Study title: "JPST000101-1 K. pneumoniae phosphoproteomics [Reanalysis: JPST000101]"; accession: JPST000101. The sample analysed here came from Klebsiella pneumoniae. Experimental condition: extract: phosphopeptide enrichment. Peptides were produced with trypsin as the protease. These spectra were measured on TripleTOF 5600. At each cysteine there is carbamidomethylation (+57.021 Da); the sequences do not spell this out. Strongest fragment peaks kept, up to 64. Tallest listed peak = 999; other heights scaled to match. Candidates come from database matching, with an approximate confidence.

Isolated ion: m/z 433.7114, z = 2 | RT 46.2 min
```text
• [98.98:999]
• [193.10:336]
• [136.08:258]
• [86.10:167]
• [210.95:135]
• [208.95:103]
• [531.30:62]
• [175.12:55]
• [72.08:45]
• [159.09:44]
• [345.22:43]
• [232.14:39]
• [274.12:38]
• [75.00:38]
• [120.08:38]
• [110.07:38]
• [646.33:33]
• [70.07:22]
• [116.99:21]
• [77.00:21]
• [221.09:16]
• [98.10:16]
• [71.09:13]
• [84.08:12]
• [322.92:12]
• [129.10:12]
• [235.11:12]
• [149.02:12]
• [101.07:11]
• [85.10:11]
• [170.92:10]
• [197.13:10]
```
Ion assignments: y1 (175.12); y2 (232.14); y3 (345.22); y4 (531.30); y5 (646.33); b2 (221.09); a2 (193.10); L/I immonium (86.10); Y immonium (136.08); W immonium (159.09)
Peptide call: GYDWLGR (prob. 85%)
Modified residues: none; Calculated mass: 865.4083 Da; Precursor error: -0.0 ppm; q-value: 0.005; Observed mass: 865.408 Da; Termini: one end was not made by the enzyme; Stretches of unproven order: G1-Y2